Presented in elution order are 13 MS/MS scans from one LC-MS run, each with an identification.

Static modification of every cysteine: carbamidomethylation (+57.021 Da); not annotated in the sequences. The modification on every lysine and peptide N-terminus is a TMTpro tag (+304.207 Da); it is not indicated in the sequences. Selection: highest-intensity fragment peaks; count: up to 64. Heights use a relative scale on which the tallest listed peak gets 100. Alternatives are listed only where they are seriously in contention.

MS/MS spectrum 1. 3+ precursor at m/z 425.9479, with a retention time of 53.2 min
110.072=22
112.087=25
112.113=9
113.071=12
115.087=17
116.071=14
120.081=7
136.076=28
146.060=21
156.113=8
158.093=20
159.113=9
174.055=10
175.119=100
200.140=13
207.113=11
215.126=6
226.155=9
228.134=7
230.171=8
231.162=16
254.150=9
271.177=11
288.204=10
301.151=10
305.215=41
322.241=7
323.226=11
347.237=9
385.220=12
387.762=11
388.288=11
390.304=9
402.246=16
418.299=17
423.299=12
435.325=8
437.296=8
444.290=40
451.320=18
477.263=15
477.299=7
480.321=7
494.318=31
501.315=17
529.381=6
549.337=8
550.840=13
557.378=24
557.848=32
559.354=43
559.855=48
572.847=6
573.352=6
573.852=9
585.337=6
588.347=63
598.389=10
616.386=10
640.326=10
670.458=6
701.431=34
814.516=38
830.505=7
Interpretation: RLLSVNIR as its M+1 isotope - 99%
Share of listed intensity explained: 45% | From protein: Bifunctional glutamate/proline--tRNA ligase (EPRS1, P07814) | Taxon: Homo sapiens | Observed mass: 1274.822 Da (M+1 peak)
What each peak is:
* 112.09 = immonium R-NH3
* 158.09 = y1-NH3
* 175.12 = y1
* 231.16 = b1++
* 271.18 = y2-NH3
* 288.20 = y2
* 301.15 = internal SVN
* 305.22 = cleaved tag
* 385.22 = y3-NH3
* 387.76 = b4++
* 402.25 = y3
* 437.30 = b5++
* 494.32 = b6++
* 501.32 = y4
* 557.38 = b2-NH3
* 588.35 = y5
* 670.46 = b3-NH3
* 701.43 = y6
* 814.52 = y7

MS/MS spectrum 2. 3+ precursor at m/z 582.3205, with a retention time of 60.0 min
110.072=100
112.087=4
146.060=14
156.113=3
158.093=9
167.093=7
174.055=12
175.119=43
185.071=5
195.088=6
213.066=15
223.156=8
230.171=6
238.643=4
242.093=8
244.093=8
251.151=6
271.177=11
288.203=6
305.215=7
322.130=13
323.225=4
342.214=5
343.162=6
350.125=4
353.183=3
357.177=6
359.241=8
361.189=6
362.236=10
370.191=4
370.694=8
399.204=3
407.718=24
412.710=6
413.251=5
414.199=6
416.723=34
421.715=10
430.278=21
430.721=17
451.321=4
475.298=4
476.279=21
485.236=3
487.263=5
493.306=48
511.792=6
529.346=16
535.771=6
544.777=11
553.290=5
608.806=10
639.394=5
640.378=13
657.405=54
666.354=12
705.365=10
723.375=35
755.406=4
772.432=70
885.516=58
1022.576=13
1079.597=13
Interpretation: GNW(+3.99)GHLDQVAALR - 90%
Share of listed intensity explained: 73% | From protein: Liver carboxylesterase 1 (CES1, P23141) | Taxon: Homo sapiens | Observed mass: 1743.940 Da
What each peak is:
* 110.07 = immonium H
* 112.09 = immonium R-NH3
* 158.09 = y1-NH3
* 167.09 = internal GH-CO
* 175.12 = y1
* 195.09 = internal GH
* 223.16 = internal HL-CO
* 244.09 = internal DQ
* 251.15 = internal HL
* 271.18 = y2-NH3
* 288.20 = y2
* 305.22 = cleaved tag
* 342.21 = y3-NH3
* 343.16 = internal DQV
* 357.18 = internal LDQ
* 359.24 = y3
* 362.24 = b1
* 413.25 = y4-NH3
* 414.20 = internal DQVA
* 421.72 = b5-H2O++
* 430.28 = y4
* 430.72 = b5++
* 476.28 = b2
* 487.26 = b6++
* 511.79 = y9++
* 529.35 = y5
* 535.77 = b7-H2O++
* 544.78 = b7++
* 608.81 = b8++
* 640.38 = y6-NH3
* 657.41 = y6
* 666.35 = b3
* 705.37 = b4-H2O
* 723.38 = b4
* 755.41 = y7-NH3
* 772.43 = y7
* 885.52 = y8
* 1022.58 = y9
* 1079.60 = y10

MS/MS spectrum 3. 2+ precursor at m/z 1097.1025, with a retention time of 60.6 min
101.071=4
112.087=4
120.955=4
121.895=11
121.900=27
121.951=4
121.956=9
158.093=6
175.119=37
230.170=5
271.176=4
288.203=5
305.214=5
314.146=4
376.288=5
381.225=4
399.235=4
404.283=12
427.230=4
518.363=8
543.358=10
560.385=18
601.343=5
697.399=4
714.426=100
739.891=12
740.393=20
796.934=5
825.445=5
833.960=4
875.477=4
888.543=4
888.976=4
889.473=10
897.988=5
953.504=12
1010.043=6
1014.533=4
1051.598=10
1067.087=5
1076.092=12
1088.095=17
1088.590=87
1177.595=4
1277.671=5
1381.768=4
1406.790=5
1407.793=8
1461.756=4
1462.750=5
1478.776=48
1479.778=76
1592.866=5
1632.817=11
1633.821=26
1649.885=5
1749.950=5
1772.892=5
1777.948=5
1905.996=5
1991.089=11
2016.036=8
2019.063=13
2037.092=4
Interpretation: VRPCVVYGGADIGQQIR as its M+1 isotope - 99%
Share of listed intensity explained: 71% | Observed mass: 2192.190 Da (M+1 peak)
What each peak is:
* 101.07 = immonium Q
* 112.09 = immonium R-NH3
* 158.09 = y1-NH3
* 175.12 = y1
* 271.18 = y2-NH3
* 288.20 = y2
* 305.21 = cleaved tag
* 314.15 = internal GQQ
* 376.29 = a1
* 399.24 = y3-NH3
* 404.28 = b1
* 427.23 = internal IGQQ
* 543.36 = b2-NH3
* 560.39 = b2
* 601.34 = y5
* 697.40 = y6-NH3
* 714.43 = y6
* 739.89 = b11++
* 740.39 = b11++ M+1
* 888.98 = b14++
* 889.47 = b14++ M+1
* 1014.53 = y10
* 1088.10 = parent-NH3++
* 1088.59 = parent-NH3++ M+1
* 1177.60 = y11
* 1461.76 = b11-NH3
* 1462.75 = b11-NH3 M+1
* 1478.78 = b11
* 1479.78 = b11 M+1
* 1632.82 = y15
* 1633.82 = y15 M+1

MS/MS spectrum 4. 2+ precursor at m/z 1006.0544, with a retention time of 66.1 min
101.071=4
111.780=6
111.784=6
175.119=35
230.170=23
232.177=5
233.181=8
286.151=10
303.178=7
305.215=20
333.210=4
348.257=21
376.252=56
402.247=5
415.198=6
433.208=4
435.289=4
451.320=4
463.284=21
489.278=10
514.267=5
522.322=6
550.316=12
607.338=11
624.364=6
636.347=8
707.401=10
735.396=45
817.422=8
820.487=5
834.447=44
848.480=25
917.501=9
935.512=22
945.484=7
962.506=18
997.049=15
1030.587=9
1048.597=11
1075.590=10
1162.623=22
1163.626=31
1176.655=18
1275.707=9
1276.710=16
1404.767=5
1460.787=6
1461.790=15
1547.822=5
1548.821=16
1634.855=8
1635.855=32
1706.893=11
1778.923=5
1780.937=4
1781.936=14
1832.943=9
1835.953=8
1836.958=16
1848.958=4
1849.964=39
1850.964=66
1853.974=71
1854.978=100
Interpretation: ASSGQISIQPTFSVQR as its M+1 isotope - 99%
Share of listed intensity explained: 59% | From protein: Nucleoprotein (NP, A0A516TQ93) | Taxon: Influenza A | Observed mass: 2010.094 Da (M+1 peak)
What each peak is:
* 101.07 = immonium Q
* 175.12 = y1
* 286.15 = y2-NH3
* 303.18 = y2
* 305.22 = cleaved tag
* 348.26 = a1
* 376.25 = b1
* 402.25 = y3
* 433.21 = internal PTFS
* 435.29 = a2
* 463.28 = b2
* 489.28 = y4
* 522.32 = a3
* 550.32 = b3
* 607.34 = b4
* 636.35 = y5
* 707.40 = a5
* 735.40 = b5
* 817.42 = y7-NH3
* 820.49 = a6
* 834.45 = y7
* 848.48 = b6
* 917.50 = b7-H2O
* 935.51 = b7
* 945.48 = y8-NH3
* 962.51 = y8
* 1030.59 = b8-H2O
* 1048.60 = b8
* 1075.59 = y9
* 1162.62 = y10
* 1163.63 = y10 M+1
* 1176.66 = b9
* 1275.71 = y11
* 1276.71 = y11 M+1
* 1460.79 = y13
* 1461.79 = y13 M+1
* 1547.82 = y14
* 1548.82 = y14 M+1
* 1634.86 = y15
* 1635.86 = y15 M+1

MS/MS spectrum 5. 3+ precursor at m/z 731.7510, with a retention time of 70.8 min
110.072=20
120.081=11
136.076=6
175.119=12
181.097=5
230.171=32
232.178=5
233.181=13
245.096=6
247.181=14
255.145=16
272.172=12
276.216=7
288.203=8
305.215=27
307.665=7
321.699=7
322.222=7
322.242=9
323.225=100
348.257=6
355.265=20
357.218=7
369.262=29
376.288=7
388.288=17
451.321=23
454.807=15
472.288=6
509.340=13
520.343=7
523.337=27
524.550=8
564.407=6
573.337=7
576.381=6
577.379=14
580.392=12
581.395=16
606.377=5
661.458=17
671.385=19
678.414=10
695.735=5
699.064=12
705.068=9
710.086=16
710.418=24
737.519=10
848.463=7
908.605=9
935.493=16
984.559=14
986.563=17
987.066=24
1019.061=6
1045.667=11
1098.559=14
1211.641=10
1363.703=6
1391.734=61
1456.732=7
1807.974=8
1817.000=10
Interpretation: KPM(+15.99)LYSFQTSLPR as its M+1 isotope - 99%
Share of listed intensity explained: 31% | From protein: Carnitine O-palmitoyltransferase 1, liver isoform (CPT1A, P50416) | Taxon: Homo sapiens | Observed mass: 2192.231 Da (M+1 peak)
What each peak is:
* 120.08 = immonium F
* 136.08 = immonium Y
* 175.12 = y1
* 255.15 = y2-NH3
* 272.17 = y2
* 305.22 = cleaved tag
* 369.26 = b1++
* 472.29 = y4
* 573.34 = y5
* 710.09 = parent-CH4SO+++
* 710.42 = parent-CH4SO+++ M+1
* 737.52 = b1
* 848.46 = y7
* 935.49 = y8
* 1098.56 = y9
* 1211.64 = y10
* 1391.73 = y12-CH4SO

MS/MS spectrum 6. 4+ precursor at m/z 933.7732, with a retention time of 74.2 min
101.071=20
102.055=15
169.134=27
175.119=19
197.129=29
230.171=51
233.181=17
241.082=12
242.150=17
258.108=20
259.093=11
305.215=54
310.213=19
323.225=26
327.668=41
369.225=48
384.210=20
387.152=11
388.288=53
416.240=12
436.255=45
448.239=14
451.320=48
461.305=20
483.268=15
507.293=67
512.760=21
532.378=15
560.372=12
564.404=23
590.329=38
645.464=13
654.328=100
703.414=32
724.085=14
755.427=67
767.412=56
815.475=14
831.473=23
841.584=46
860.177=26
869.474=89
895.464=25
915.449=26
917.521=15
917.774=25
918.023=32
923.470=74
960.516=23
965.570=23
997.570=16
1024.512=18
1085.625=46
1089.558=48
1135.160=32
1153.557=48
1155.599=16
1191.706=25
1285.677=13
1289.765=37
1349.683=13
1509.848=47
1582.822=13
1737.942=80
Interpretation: MAM(+15.99)LQEEPVIVKPMPGKPNTQNPPR as its M+1 isotope - 99%
Share of listed intensity explained: 78% | From protein: Transport and Golgi organization protein 1 homolog (MIA3, Q5JRA6) | Taxon: Homo sapiens | Observed mass: 3731.064 Da (M+1 peak)
What each peak is:
* 101.07 = immonium Q
* 102.06 = immonium E
* 169.13 = internal PV-CO
* 175.12 = y1
* 197.13 = internal PV
* 241.08 = internal EE-H2O
* 242.15 = internal LQ
* 258.11 = internal QE
* 259.09 = internal EE
* 305.22 = cleaved tag
* 310.21 = internal PVI
* 369.23 = y3
* 387.15 = internal QEE
* 436.26 = b1
* 483.27 = y4
* 507.29 = b2
* 532.38 = internal VK
* 590.33 = b3-CH4SO
* 645.46 = internal IVK
* 654.33 = b3
* 703.41 = b4-CH4SO
* 724.09 = y14+++
* 755.43 = y11++
* 767.41 = b4
* 815.48 = internal PMPGK
* 831.47 = b5-CH4SO
* 841.58 = internal PVIVK
* 860.18 = y18+++
* 869.47 = y13++
* 895.46 = b5
* 917.52 = parent-CH4SO++++
* 917.77 = parent-CH4SO++++ M+1
* 918.02 = parent-CH4SO++++ M+2
* 923.47 = y8
* 960.52 = b6-CH4SO
* 997.57 = b12++
* 1024.51 = b6
* 1085.63 = y14++
* 1089.56 = b7-CH4SO
* 1135.16 = y15++
* 1153.56 = b7
* 1191.71 = y16++
* 1285.68 = b9-CH4SO
* 1289.77 = y18++
* 1349.68 = b9
* 1509.85 = y11
* 1737.94 = y13

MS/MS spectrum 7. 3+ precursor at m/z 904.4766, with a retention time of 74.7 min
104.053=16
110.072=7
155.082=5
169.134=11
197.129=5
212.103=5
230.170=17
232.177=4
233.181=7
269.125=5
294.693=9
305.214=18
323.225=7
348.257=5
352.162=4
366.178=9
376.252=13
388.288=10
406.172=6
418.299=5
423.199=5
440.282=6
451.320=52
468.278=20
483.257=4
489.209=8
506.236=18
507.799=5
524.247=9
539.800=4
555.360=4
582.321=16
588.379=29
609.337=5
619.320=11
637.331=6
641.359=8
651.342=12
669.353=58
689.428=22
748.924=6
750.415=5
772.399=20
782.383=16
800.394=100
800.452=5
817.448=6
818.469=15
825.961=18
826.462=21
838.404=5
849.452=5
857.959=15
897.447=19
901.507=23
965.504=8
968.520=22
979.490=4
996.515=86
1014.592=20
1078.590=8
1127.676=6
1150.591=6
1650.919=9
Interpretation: YNSMPVPGPNGTILM(+15.99)ETHK as its M+1 isotope - 90% or YNSMPVPGPN(+0.98)GTILM(+15.99)ETHK - 5%
The 1 Da shift has two readings: isotope or deamidation.
Share of listed intensity explained: 83% | From protein: High affinity copper uptake protein 1 (SLC31A1, O15431) | Taxon: Homo sapiens | Observed mass: 2710.408 Da (M+1 peak)
What each peak is (best match):
* 104.05 = immonium M
* 110.07 = immonium H
* 155.08 = internal PG
* 169.13 = internal PV-CO
* 197.13 = internal PV
* 212.10 = internal PN
* 269.13 = internal GPN
* 294.69 = y2++
* 305.21 = cleaved tag
* 366.18 = internal PGPN
* 423.20 = internal PGPNG
* 440.28 = a1
* 451.32 = y1
* 468.28 = b1
* 483.26 = y5++
* 507.80 = y6-CH4SO++
* 524.25 = internal PGPNGT
* 539.80 = y6++
* 582.32 = b2
* 588.38 = y2
* 641.36 = a3
* 651.34 = b3-H2O
* 669.35 = b3
* 689.43 = y3
* 772.40 = a4
* 782.38 = b4-H2O
* 800.39 = b4
* 800.45 = y4-H2O
* 818.47 = y4
* 825.96 = y13-CH4SO++
* 826.46 = y13-CH4SO++ M+1
* 849.45 = y13-NH3++
* 857.96 = y13++
* 897.45 = b5
* 901.51 = y5-CH4SO
* 965.50 = y5
* 968.52 = a6
* 979.49 = b6-NH3
* 996.52 = b6
* 1014.59 = y6-CH4SO
* 1078.59 = y6
* 1127.68 = y7-CH4SO
* 1150.59 = b8
* 1650.92 = y13-CH4SO

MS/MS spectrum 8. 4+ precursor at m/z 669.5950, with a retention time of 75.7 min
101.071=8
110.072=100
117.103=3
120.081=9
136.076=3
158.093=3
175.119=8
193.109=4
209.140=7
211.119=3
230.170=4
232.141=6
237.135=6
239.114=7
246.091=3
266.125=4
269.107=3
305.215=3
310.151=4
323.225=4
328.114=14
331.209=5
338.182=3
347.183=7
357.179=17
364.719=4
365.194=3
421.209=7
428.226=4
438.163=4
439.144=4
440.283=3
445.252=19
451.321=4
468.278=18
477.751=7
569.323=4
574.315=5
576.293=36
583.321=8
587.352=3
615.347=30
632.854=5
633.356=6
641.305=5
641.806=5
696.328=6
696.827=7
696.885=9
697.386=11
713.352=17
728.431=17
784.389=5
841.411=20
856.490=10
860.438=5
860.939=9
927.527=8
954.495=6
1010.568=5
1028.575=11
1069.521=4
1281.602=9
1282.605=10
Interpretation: YFLQATHVQPDDIGAHMNVGR as its M+2 isotope - 99%
Share of listed intensity explained: 93% | From protein: Protein O-mannosyl-transferase TMTC3 (TMTC3, Q6ZXV5) | Taxon: Homo sapiens | Observed mass: 2674.351 Da (M+2 peak)
What each peak is:
* 101.07 = immonium Q
* 110.07 = immonium H
* 120.08 = immonium F
* 136.08 = immonium Y
* 158.09 = y1-NH3
* 175.12 = y1
* 209.14 = internal HV-CO
* 211.12 = internal TH-CO
* 232.14 = y2
* 237.14 = internal HV
* 239.11 = internal TH
* 246.09 = internal MN
* 266.13 = internal GAH
* 269.11 = internal HM
* 305.22 = cleaved tag
* 310.15 = internal ATH
* 328.11 = internal PDD
* 331.21 = y3
* 338.18 = internal THV
* 357.18 = y6++
* 365.19 = internal HVQ
* 421.21 = y8++
* 428.23 = y4-NH3
* 440.28 = a1
* 445.25 = y4
* 468.28 = b1
* 477.75 = y9++
* 574.32 = b7-H2O++
* 576.29 = y5
* 583.32 = b7++
* 587.35 = a2
* 615.35 = b2
* 632.85 = b8++
* 633.36 = b8++ M+1
* 641.31 = y12++
* 641.81 = y12++ M+1
* 696.33 = y6-NH3
* 696.83 = y13-NH3++
* 696.89 = b9++
* 697.39 = b9++ M+1
* 713.35 = y6
* 728.43 = b3
* 784.39 = y7
* 841.41 = y8
* 856.49 = b4
* 860.44 = b12++
* 860.94 = b12++ M+1
* 927.53 = b5
* 954.50 = y9
* 1010.57 = b6-H2O
* 1028.58 = b6
* 1069.52 = y10
* 1281.60 = y12
* 1282.61 = y12 M+1

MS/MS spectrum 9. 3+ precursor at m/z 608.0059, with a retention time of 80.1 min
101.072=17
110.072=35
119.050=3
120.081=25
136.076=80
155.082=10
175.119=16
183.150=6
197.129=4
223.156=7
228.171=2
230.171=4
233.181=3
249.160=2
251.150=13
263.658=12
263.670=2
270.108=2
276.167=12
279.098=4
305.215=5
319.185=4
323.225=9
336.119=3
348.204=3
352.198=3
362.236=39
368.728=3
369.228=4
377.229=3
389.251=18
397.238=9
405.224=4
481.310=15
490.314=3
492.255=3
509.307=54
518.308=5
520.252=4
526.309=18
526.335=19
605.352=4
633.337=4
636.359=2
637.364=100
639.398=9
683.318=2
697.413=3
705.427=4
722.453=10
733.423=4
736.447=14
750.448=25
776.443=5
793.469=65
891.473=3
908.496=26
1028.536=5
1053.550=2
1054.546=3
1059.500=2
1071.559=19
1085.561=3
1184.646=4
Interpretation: GFQIYDGPIHLTR as its M+1 isotope - 99%
Share of listed intensity explained: 88% | From protein: Cell surface hyaluronidase CEMIP2 (CEMIP2, Q9UHN6) | Taxon: Homo sapiens | Observed mass: 1820.996 Da (M+1 peak)
What each peak is:
* 101.07 = immonium Q
* 110.07 = immonium H
* 120.08 = immonium F
* 136.08 = immonium Y
* 155.08 = internal GP
* 175.12 = y1
* 223.16 = internal IH-CO
* 251.15 = internal IH
* 263.66 = y4++
* 270.11 = internal DGP
* 276.17 = y2
* 279.10 = internal YD
* 305.22 = cleaved tag
* 336.12 = internal YDG
* 348.20 = internal PIH
* 352.20 = internal HLT
* 362.24 = b1
* 368.73 = y6++
* 369.23 = y6++ M+1
* 389.25 = y3
* 397.24 = y7++
* 405.22 = internal GPIH
* 481.31 = a2
* 509.31 = b2
* 526.31 = y4
* 637.36 = b3
* 639.40 = y5
* 722.45 = a4
* 733.42 = b4-NH3
* 736.45 = y6
* 750.45 = b4
* 776.44 = y7-NH3
* 793.47 = y7
* 891.47 = y8-NH3
* 908.50 = y8
* 1028.54 = b6
* 1053.55 = y9-H2O
* 1054.55 = y9-H2O M+1
* 1071.56 = y9
* 1085.56 = b7
* 1184.65 = y10

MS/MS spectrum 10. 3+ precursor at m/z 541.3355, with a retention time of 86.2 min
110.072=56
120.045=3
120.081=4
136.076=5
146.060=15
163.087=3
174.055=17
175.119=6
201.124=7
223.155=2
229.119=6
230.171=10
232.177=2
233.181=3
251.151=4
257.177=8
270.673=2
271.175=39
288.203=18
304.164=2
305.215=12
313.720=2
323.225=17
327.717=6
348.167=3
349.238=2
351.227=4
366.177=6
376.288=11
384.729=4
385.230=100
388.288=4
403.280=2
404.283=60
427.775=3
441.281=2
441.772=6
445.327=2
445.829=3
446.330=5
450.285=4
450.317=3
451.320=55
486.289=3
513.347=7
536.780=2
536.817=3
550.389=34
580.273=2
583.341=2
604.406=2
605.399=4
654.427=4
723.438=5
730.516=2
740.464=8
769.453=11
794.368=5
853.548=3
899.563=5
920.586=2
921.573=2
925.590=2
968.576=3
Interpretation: VHLDLW(+3.99)VK - 90%
Share of listed intensity explained: 70% | From protein: Nucleolar transcription factor 1 (UBTF, P17480) | Taxon: Homo sapiens | Observed mass: 1620.985 Da
What each peak is:
* 110.07 = immonium H
* 201.12 = internal LD-CO
* 223.16 = internal HL-CO
* 229.12 = internal LD
* 251.15 = internal HL
* 271.18 = b2++
* 304.16 = internal LW(+3.99)
* 305.22 = cleaved tag
* 327.72 = b3++
* 366.18 = internal HLD
* 376.29 = a1
* 385.23 = b4++
* 404.28 = b1
* 441.77 = b5++
* 451.32 = y1
* 513.35 = a2
* 550.39 = y2
* 654.43 = b3
* 723.44 = y3-NH3
* 740.46 = y3
* 769.45 = b4
* 853.55 = y4
* 968.58 = y5

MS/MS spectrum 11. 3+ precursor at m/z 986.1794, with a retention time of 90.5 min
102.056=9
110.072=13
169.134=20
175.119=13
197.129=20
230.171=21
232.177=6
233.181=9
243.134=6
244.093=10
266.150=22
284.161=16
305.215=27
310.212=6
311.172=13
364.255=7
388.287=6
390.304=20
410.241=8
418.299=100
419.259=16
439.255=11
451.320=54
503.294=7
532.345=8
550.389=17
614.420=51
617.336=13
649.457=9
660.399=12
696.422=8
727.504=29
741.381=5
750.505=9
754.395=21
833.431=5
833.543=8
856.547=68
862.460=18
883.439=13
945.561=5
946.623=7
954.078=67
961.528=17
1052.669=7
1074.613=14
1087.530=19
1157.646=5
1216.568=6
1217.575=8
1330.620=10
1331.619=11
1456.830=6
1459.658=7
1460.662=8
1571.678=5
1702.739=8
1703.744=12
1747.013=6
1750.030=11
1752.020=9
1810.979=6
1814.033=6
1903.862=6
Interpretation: LPVIEPVSINEENEGFEHNTQVR as its M+2 isotope - 90% or LPVIEPVSIN(+0.98)EENEGFEHNTQVR as its M+1 isotope - 5%
The 1 Da shift has two readings: isotope or deamidation.
Share of listed intensity explained: 60% | From protein: Non-structural maintenance of chromosomes element 4 homolog A (NSMCE4A, Q9NXX6) | Taxon: Homo sapiens | Observed mass: 2955.516 Da (M+2 peak)
What each peak is (best match):
* 102.06 = immonium E
* 110.07 = immonium H
* 169.13 = internal PV-CO
* 175.12 = y1
* 197.13 = internal PV
* 243.13 = internal IE
* 244.09 = internal NE
* 266.15 = internal PVS-H2O
* 284.16 = internal PVS
* 305.22 = cleaved tag
* 310.21 = internal PVI
* 390.30 = a1
* 418.30 = b1
* 439.26 = internal PVIE
* 503.29 = y4
* 614.42 = b3
* 617.34 = y5
* 727.50 = b4
* 754.40 = y6
* 856.55 = b5
* 883.44 = y7
* 1052.67 = b7
* 1087.53 = y9
* 1216.57 = y10
* 1217.58 = y10 M+1
* 1330.62 = y11
* 1331.62 = y11 M+1
* 1459.66 = y12
* 1460.66 = y12 M+1
* 1571.68 = y13-NH3
* 1702.74 = y14
* 1703.74 = y14 M+1

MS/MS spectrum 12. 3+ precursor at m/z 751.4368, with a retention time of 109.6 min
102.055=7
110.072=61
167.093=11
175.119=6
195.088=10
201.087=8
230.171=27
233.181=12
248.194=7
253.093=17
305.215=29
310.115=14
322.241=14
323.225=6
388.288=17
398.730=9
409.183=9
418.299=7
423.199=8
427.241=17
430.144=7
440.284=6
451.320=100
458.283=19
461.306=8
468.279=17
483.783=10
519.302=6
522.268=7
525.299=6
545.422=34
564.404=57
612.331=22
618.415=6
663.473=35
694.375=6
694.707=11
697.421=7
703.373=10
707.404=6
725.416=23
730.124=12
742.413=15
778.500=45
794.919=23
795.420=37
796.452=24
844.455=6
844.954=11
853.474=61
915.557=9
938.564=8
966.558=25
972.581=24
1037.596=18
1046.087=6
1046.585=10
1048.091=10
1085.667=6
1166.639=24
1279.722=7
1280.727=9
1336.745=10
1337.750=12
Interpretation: YGSIAGLAELGHDVIK as its M+1 isotope - 99%
Share of listed intensity explained: 75% | From protein: Transcription initiation factor TFIID subunit 6 (TAF6, P49848) | Taxon: Homo sapiens | Observed mass: 2251.289 Da (M+1 peak)
What each peak is:
* 102.06 = immonium E
* 110.07 = immonium H
* 167.09 = internal GH-CO
* 195.09 = internal GH
* 201.09 = internal AE
* 253.09 = internal HD
* 305.22 = cleaved tag
* 310.12 = internal GHD
* 409.18 = internal GHDV
* 423.20 = internal LGHD
* 440.28 = a1
* 451.32 = y1
* 458.28 = y5++
* 468.28 = b1
* 525.30 = b2
* 564.40 = y2
* 612.33 = b3
* 663.47 = y3
* 697.42 = a4
* 707.40 = b4-H2O
* 725.42 = b4
* 778.50 = y4
* 794.92 = b13++
* 795.42 = b13++ M+1
* 796.45 = b5
* 844.46 = b14++
* 844.95 = b14++ M+1
* 853.47 = b6
* 915.56 = y5
* 938.56 = a7
* 966.56 = b7
* 972.58 = y6
* 1037.60 = b8
* 1085.67 = y7
* 1166.64 = b9
* 1279.72 = b10
* 1280.73 = b10 M+1
* 1336.75 = b11
* 1337.75 = b11 M+1

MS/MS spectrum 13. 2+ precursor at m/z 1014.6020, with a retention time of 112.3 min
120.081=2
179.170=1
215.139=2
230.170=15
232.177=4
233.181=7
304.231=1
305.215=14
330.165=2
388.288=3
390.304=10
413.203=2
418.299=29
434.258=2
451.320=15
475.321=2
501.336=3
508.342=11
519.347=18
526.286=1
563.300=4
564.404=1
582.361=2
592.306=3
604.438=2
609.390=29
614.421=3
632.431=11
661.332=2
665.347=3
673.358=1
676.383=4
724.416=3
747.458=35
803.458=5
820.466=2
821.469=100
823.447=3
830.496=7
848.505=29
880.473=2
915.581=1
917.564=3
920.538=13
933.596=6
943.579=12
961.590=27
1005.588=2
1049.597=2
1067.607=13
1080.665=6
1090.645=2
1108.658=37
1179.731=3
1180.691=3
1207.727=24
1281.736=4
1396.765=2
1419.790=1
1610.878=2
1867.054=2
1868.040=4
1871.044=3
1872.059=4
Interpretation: LTLDTIFVPN(+0.98)TGK - 99%
Share of listed intensity explained: 85% | From protein: Non-selective voltage-gated ion channel VDAC3 (VDAC3, Q9Y277) | Taxon: Homo sapiens | Observed mass: 2027.189 Da
What each peak is:
* 120.08 = immonium F
* 215.14 = internal TL
* 305.22 = cleaved tag
* 330.17 = internal TLD
* 390.30 = a1
* 413.20 = internal VPN(+0.98)T
* 418.30 = b1
* 451.32 = y1
* 501.34 = b2-H2O
* 508.34 = y2
* 519.35 = b2
* 604.44 = a3
* 609.39 = y3
* 614.42 = b3-H2O
* 632.43 = b3
* 724.42 = y4
* 747.46 = b4
* 803.46 = y5-H2O
* 821.47 = y5
* 830.50 = b5-H2O
* 848.51 = b5
* 920.54 = y6
* 933.60 = a6
* 943.58 = b6-H2O
* 961.59 = b6
* 1005.59 = parent-H2O++
* 1049.60 = y7-H2O
* 1067.61 = y7
* 1080.67 = a7
* 1090.65 = b7-H2O
* 1108.66 = b7
* 1179.73 = a8
* 1180.69 = y8
* 1207.73 = b8
* 1281.74 = y9
* 1396.77 = y10

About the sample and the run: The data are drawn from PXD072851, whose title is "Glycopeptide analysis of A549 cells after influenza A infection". Host proteins cross-linked to influenza A haemagglutinin were knocked down by siRNA in A549 cells, and the effect on the host proteome and on haemagglutinin glycosylation after infection was measured. Full proteome and glycopeptide-enriched samples were TMT-labelled, pooled and pre-fractionated before LC-MS/MS; these runs are full-proteome fractions of one TMT set. Recorded for this sample: organism: Homo sapiens; influenza A virus; strain: A549; material: cells; fraction: F13. Digested with trypsin. Ions fragmented via HCD.